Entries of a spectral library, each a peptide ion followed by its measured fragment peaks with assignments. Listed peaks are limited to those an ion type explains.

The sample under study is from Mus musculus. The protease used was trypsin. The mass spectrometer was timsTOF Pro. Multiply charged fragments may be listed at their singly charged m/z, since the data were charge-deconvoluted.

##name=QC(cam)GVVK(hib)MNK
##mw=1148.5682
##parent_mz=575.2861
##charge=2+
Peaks
392.196: 21 "y_3"
428.158: 24 "b_4-NH3"
527.228: 27 "b_5-NH3"
606.328: 71 "y_4"
705.394: 100 "y_5"
741.358: 17 "b_6-NH3"
861.484: 100 "y_7"
1021.517: 11 "y_8"
END
P(correct): 90%